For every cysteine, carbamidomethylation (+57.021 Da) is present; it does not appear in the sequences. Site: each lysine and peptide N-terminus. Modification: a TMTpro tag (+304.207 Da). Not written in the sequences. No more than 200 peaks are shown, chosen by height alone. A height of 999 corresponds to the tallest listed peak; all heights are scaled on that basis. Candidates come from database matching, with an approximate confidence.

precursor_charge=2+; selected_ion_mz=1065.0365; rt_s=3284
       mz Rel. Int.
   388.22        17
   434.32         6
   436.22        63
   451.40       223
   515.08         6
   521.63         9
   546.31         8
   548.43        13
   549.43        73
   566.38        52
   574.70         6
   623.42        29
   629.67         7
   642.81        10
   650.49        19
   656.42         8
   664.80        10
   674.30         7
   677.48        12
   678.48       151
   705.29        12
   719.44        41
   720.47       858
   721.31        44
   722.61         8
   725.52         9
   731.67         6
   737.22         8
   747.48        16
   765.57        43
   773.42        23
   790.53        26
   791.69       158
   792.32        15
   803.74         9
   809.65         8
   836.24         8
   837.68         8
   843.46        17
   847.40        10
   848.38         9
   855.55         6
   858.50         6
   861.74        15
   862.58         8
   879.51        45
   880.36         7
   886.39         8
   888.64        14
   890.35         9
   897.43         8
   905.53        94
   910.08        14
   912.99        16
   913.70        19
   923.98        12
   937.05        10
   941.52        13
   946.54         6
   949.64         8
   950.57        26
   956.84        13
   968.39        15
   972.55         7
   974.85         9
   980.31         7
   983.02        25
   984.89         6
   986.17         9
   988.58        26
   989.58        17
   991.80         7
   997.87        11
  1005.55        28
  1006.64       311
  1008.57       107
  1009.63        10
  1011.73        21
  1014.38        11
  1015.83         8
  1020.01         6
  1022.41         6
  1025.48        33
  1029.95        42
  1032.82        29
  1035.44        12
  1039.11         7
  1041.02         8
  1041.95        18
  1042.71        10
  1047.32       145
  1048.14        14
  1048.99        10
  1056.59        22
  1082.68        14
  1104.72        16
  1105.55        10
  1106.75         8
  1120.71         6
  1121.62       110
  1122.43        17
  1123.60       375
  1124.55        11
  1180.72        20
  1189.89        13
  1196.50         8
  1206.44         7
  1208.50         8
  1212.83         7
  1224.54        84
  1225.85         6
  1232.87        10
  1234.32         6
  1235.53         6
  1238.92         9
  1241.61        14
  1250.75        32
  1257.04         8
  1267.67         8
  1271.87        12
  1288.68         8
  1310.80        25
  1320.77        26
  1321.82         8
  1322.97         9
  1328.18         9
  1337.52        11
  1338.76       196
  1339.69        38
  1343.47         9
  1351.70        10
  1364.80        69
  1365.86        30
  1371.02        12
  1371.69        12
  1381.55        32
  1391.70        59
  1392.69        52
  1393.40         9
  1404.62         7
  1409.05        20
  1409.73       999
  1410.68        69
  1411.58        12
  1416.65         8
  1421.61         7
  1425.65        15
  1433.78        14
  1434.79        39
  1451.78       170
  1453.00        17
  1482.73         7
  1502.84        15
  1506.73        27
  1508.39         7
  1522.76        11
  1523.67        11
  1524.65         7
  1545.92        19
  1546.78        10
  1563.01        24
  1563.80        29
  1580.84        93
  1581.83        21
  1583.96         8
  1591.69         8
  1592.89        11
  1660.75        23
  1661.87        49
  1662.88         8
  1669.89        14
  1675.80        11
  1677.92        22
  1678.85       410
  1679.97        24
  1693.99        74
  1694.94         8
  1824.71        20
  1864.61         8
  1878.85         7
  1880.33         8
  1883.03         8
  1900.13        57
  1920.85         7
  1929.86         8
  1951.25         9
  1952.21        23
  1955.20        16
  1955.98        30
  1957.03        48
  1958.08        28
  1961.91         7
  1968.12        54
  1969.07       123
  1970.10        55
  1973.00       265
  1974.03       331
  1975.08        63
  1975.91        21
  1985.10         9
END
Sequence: MLESNEDTNAPGDK (prob. 0.99)
PTMs: only the fixed ones; Elemental formula: C76[13C]14H147N19[15N]4O33S; Precursor error: -0.9 ppm; Organism: Streptomyces venezuelae
Ion assignments: b(1) (436.22); y(1) (451.40); y(2) (566.38); y(3) (623.42); b(3) (678.48); y(4) (720.47); y(4) M+1 (721.31); b(4) (765.57); y(5) (791.69); b(5) (879.51); b(5) M+1 (880.36); y(6) (905.53); y(7)-H2O (988.58); y(7) (1006.64); b(6) (1008.57); b(6) M+1 (1009.63); y(8) (1121.62); y(8) M+1 (1122.43); b(7) (1123.60); b(7) M+1 (1124.55); b(8) (1224.54); y(9) (1250.75); b(9)-H2O (1320.77); b(9)-H2O M+1 (1321.82); b(9) (1338.76); b(9) M+1 (1339.69); y(10) (1364.80); y(10) M+1 (1365.86); b(10)-H2O (1391.70); b(10) (1409.73); b(10) M+1 (1410.68); y(11)-NH3 (1434.79); y(11) (1451.78); b(11) (1506.73); y(12) (1580.84); y(12) M+1 (1581.83); b(13)-H2O (1660.75); b(13)-NH3 (1661.87); b(13)-NH3 M+1 (1662.88); b(13) (1678.85); b(13) M+1 (1679.97); y(13) (1693.99); y(13) M+1 (1694.94)

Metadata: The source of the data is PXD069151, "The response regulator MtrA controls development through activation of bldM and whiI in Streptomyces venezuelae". The sample material stems from Streptomyces venezuelae. The study asks how the response regulator MtrA controls development in Streptomyces venezuelae, whose deletion mutant is bald on R2YE but sporulates on MYM agar. Wild-type and mtrA deletion strains were grown on MYM or R2YE (without glucose) agar and compared by TMT-multiplexed proteomics. Digested with trypsin. Spectra from Orbitrap Eclipse, fragmentation method CID. Fragment tolerance: 0.5 m/z.